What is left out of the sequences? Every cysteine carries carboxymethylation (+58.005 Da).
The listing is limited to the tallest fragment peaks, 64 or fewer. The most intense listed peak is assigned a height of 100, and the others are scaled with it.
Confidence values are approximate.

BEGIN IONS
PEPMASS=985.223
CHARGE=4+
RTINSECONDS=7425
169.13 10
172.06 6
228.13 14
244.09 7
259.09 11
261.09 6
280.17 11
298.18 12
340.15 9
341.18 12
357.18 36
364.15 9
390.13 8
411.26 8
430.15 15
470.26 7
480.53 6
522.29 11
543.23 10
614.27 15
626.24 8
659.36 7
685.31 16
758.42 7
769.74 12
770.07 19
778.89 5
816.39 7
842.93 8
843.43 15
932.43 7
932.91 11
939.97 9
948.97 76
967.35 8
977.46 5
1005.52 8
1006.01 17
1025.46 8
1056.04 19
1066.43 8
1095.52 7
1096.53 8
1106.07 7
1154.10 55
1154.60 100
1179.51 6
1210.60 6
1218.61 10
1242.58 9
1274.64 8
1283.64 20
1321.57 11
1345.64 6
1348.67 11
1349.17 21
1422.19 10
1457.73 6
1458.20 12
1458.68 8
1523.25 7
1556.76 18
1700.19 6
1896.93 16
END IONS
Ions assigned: 522.29 [y4]; 659.36 [y5]; 758.42 [y6]; 1556.76 [y13]; 778.89 [y13^2+]; 842.93 [y14^2+]; 1896.93 [y16]; 948.97 [y16^2+]; 1005.52 [y17^2+]; 1056.04 [y18^2+]; 1154.10 [y20^2+]; 769.74 [y20^3+]; 1218.61 [y21^2+]; 1348.67 [y23^2+]; 1422.19 [y24^2+]; 1457.73 [y25^2+]; 228.13 [b2]; 357.18 [b3]; 470.26 [b4]; 1242.58 [b10]; 939.97 [y16-18^2+]; 1274.64 [y22-17^2+]; 340.15 [b3-17]; 244.09 [int NE]; 259.09 [int EE]; 261.09 [int ME]; 280.17 [int PVT-18]; 298.18 [int PVT]; 341.18 [int PDK]; 364.15 [int YEA]; 390.13 [int MEE]; 411.26 [int PVTI]; 770.07 [y20^3+ isotope]; 843.43 [y14^2+ isotope]; 1154.60 [y20^2+ isotope]; 1349.17 [y23^2+ isotope]
Hits:
1. LNEIDFYEAFMEEPVTIPDKPNSEEEIVHFVEK [firm]
Chemical formula: C179H265N39O59S | Calculated mass: 3936.8656 Da | Matched intensity: 70% | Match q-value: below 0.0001 | Neutral mass: 3936.863 Da

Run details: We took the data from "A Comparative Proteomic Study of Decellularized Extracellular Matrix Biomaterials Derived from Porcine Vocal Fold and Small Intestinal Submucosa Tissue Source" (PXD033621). Organism: Sus scrofa. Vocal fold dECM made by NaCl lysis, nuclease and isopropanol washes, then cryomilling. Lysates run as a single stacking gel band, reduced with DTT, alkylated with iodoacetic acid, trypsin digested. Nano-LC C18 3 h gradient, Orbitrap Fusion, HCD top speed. Conditions of this sample: material: vocal fold; treatment: decellularized. Enzyme used for proteolysis: trypsin. MS/MS acquired on Orbitrap Fusion.